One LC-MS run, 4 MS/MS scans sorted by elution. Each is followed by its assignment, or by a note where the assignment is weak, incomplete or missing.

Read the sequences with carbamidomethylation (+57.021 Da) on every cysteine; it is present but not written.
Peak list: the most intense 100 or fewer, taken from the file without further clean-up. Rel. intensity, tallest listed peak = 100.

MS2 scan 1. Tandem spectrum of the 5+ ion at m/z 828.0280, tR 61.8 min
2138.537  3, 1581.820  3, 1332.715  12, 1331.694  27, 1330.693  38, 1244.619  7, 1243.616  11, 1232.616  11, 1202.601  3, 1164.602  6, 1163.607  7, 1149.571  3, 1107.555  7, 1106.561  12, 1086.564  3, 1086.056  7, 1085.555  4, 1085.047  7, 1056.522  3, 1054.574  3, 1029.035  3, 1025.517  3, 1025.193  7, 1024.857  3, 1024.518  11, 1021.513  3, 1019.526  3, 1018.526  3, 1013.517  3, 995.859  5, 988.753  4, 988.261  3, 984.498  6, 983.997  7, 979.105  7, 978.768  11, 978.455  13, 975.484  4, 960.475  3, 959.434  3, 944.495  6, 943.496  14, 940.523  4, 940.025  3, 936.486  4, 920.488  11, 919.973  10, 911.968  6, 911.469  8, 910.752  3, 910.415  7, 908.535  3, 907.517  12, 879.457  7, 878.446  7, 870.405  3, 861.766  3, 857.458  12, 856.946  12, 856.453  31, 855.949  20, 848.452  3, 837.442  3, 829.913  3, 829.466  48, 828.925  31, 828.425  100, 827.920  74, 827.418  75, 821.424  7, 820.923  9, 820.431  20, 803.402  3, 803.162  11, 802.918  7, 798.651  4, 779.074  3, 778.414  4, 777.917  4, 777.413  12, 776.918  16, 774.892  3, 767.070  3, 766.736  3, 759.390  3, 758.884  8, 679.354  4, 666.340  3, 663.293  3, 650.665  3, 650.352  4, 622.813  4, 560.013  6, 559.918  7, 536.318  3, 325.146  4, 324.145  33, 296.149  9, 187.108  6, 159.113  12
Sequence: SVLVHAGSQGQSSALLHPSPTNQQASPVIHYSPTNQQLR picked at isotope +1 [0.65]; or SVLVHAGSQGQSSALLHPSPTNQ[+0.9840]QASPVIHYSPTNQQLR [0.10]; or SVLVHAGSQGQSSALLHPSPTN[+0.9840]QQASPVIHYSPTNQQLR [0.10]
Peak annotations (top candidate):
| m/z | ion |
|---|---|
| 856.453 | y7 |
| 943.496 | y8 |
| 1106.561 | y9 |
| 1243.616 | y10 |
| 776.918 | y13++ |
| 820.431 | y14++ |
| 855.949 | y15++ |
| 919.973 | y16++ |
| 983.997 | y17++ |
| 1024.518 | y28+++ |
| 187.108 | b2 |
| 536.318 | b5 |
| 879.457 | b9 |
| 936.486 | b10 |
| 1085.047 | b22++ |
| 861.766 | b26+++ |
| 911.469 | y16-NH3++ |
| 975.484 | y17-NH3++ |
| 159.113 | a2 |
| 857.458 | y7 isotope |
| 911.968 | y16-NH3++ isotope |
| 944.495 | y8 isotope |
| 984.498 | y17++ isotope |
| 1024.857 | y28+++ isotope |
| 1025.193 | y28+++ 2nd isotope |
| 1085.555 | b22++ isotope |
| 1086.056 | b22++ 2nd isotope |
| 1086.564 | b22++ 3rd isotope |
| 1107.555 | y9 isotope |
| 1244.619 | y10 isotope |

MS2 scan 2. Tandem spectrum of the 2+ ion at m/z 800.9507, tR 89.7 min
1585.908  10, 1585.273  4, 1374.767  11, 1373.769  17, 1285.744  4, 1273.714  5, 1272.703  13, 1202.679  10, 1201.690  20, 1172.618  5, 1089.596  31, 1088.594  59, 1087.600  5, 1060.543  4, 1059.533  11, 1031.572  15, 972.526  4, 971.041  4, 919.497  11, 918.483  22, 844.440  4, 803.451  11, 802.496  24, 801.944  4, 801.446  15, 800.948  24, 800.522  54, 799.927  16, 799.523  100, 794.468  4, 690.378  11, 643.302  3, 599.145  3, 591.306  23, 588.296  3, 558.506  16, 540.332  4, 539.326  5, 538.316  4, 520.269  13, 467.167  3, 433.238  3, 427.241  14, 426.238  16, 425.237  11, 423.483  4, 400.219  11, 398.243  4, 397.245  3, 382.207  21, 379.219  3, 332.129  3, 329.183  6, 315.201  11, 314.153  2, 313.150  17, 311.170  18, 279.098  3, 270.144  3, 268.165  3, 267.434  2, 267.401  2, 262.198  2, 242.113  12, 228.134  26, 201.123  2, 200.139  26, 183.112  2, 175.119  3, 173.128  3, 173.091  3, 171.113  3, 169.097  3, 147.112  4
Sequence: NLTALGLN[+0.9840]LVASGGTAK [0.99]
Precursor mass error: +2.3 ppm
Peak annotations:
| m/z | ion |
|---|---|
| 147.112 | y1 |
| 433.238 | y5 |
| 520.269 | y6 |
| 591.306 | y7 |
| 690.378 | y8 |
| 803.451 | y9 |
| 918.483 | y10 |
| 1031.572 | y11 |
| 1088.594 | y12 |
| 1201.690 | y13 |
| 1272.703 | y14 |
| 1373.769 | y15 |
| 228.134 | b2 |
| 329.183 | b3 |
| 400.219 | b4 |
| 201.123 | y2-NH3 |
| 311.170 | b3-H2O |
| 382.207 | b4-H2O |
| 200.139 | a2 |
| 800.948 | precursor++ |
| 171.113 | LG internal |
| 173.091 | TA internal |
| 801.446 | precursor++ isotope |
| 801.944 | precursor++ 2nd isotope |
| 1089.596 | y12 isotope |
| 1273.714 | y14 isotope |
| 1374.767 | y15 isotope |

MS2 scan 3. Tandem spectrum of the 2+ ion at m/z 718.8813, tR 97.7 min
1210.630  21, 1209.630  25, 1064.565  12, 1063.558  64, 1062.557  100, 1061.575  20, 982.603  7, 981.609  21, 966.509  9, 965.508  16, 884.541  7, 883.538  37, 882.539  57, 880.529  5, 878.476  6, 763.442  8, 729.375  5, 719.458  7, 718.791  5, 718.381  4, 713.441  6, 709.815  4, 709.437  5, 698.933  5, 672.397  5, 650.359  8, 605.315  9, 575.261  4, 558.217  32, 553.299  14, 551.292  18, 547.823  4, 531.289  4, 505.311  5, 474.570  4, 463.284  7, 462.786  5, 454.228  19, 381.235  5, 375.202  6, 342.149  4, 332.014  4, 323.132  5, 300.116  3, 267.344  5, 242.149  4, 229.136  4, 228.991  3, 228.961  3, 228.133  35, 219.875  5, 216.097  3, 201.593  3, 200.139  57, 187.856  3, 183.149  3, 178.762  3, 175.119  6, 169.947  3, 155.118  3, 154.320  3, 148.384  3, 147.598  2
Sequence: NIFPSN[+0.9840]LVSAAFR [0.99]
Precursor mass error: +1.4 ppm
Peak annotations:
| m/z | ion |
|---|---|
| 175.119 | y1 |
| 551.292 | y5 |
| 650.359 | y6 |
| 763.442 | y7 |
| 878.476 | y8 |
| 965.508 | y9 |
| 1062.557 | y10 |
| 1209.630 | y11 |
| 605.315 | y11++ |
| 228.133 | b2 |
| 375.202 | b3 |
| 200.139 | a2 |
| 300.116 | PSN[+0.9840] internal |
| 229.136 | b2 isotope |
| 966.509 | y9 isotope |
| 1063.558 | y10 isotope |
| 1064.565 | y10 2nd isotope |
| 1210.630 | y11 isotope |

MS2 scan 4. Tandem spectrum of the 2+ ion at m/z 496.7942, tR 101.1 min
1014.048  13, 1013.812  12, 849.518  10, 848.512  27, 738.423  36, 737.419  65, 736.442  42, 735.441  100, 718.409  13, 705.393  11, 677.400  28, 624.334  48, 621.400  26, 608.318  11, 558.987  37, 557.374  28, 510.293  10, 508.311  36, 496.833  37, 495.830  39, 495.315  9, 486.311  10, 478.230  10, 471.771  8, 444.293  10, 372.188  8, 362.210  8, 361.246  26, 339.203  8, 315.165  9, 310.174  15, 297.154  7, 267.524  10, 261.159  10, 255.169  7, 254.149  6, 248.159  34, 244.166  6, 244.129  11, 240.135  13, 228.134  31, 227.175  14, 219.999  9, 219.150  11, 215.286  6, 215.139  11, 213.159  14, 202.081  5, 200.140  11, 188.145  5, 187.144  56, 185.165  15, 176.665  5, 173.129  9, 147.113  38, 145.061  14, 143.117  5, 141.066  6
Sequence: [+43.0058]-TLNIFLTK [0.99]
Precursor mass error: +3.6 ppm
Peak annotations:
| m/z | ion |
|---|---|
| 147.113 | y1 |
| 248.159 | y2 |
| 361.246 | y3 |
| 508.311 | y4 |
| 621.400 | y5 |
| 735.441 | y6 |
| 848.512 | y7 |
| 145.061 | b1 |
| 372.188 | b3 |
| 718.409 | y6-NH3 |
| 240.135 | b2-H2O |
| 362.210 | FLT internal |
| 736.442 | y6 isotope |
| 849.518 | y7 isotope |

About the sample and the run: The sample originates from Homo sapiens. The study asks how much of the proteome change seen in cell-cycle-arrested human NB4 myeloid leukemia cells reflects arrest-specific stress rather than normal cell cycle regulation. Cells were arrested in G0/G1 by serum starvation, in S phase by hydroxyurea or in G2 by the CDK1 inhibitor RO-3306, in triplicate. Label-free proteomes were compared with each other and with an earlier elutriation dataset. The sample: strain: NB4; material: cells; medium: RPMI-1640; method: label-free nanoLC-MS/MS, Q Exactive, Top10 HCD. Digestion protease: trypsin. MS2 fragmentation method: HCD.